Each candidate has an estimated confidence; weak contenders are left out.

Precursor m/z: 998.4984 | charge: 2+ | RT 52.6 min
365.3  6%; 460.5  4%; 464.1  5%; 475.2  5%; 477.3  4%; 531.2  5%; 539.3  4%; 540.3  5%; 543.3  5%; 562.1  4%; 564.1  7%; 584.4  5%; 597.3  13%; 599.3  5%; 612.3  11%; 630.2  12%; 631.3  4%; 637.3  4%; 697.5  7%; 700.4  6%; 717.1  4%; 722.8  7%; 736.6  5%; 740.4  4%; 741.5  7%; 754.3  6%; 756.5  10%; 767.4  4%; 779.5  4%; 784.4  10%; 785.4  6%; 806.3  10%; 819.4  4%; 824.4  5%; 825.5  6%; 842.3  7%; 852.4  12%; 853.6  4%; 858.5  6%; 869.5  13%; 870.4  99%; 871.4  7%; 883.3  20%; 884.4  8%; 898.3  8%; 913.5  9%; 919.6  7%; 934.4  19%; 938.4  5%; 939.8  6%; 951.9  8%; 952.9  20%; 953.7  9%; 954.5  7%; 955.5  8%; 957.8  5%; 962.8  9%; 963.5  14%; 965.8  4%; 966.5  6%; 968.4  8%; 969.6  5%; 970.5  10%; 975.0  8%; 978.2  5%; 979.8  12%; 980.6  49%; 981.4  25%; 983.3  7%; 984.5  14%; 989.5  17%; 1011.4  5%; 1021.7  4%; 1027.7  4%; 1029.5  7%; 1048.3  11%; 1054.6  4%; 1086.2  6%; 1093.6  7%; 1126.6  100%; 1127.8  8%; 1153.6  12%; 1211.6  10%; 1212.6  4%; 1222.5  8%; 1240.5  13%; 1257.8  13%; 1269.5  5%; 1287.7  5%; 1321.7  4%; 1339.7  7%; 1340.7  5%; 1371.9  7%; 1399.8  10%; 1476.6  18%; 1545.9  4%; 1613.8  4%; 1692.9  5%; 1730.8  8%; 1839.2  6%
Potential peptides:
1. LRLHHVSPADSGEYVC(+57.02)R, 99%
Chemical formula: C85H134N28O26S | Precursor mass error: +3.9 ppm | Cleavages seen: 6 of 16 | Order not shown by the fragments: L1-L3, H5-V6, P8-D10, S11-E13, Y14-R17
Assignments:
597.3 y4
870.4 y7
1153.6 y10
1240.5 y11
1476.6 y13
1613.8 y14
756.5 b6
1126.6 b10
1399.8 b13
852.4 y7-H2O
968.4 y8-NH3
1222.5 y11-H2O
365.3 b3-H2O
825.5 b7-H2O
989.5 p-H2O 2+
853.6 y7-H2O iso1
871.4 y7 iso1
969.6 y8-NH3 iso1
1127.8 b10 iso1

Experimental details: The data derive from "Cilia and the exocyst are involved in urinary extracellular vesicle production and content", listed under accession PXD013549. Organism: Canis lupus familiaris. Conditions of this sample: strain: MDCK; material: extracellular vesicles from conditioned medium; medium: MEM with 5% exosome-depleted FBS; extract: ultracentrifugation pellet, tryptic digest. The sample was digested using trypsin. The data come from LTQ Orbitrap Elite. Fragment m/z values are accurate only to about 0.5.